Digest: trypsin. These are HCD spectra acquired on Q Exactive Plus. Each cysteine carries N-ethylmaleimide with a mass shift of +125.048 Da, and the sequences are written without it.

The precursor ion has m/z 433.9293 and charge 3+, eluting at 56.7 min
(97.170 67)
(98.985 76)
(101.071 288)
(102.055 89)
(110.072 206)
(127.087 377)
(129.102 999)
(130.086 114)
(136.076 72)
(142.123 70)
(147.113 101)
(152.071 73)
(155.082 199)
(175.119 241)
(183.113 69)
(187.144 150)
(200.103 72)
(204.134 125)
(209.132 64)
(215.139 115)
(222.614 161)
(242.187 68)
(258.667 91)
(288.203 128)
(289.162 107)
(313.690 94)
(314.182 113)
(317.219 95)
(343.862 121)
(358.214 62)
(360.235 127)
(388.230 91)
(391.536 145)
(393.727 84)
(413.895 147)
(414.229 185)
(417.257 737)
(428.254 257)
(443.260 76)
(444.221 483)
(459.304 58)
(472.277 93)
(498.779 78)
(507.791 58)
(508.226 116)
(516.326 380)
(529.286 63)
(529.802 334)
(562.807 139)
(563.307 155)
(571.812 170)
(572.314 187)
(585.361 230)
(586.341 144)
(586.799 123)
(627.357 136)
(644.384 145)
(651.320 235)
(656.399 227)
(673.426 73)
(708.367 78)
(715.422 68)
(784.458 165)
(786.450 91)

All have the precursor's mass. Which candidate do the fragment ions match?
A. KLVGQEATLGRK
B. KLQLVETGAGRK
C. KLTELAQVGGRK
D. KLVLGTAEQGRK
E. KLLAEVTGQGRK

Answer: C (KLTELAQVGGRK).

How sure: almost certain
Interpreted peaks: y1 at 147.113, y3 at 360.235, y4 at 417.257, y4²⁺ at 209.132, y5 at 516.326, y5²⁺ at 258.667, y6 at 644.384, y7 at 715.422, y7²⁺ at 358.214, y10²⁺ at 529.802, y11²⁺ at 586.341, b2 at 242.187, b4 at 472.277, b5 at 585.361, b6 at 656.399, b7 at 784.458, y1-H2O at 129.102, y1-NH3 at 130.086, y6-NH3 at 627.357, y6-NH3²⁺ at 314.182, parent-NH3³⁺ at 428.254, imm(Q) at 101.071, imm(E) at 102.055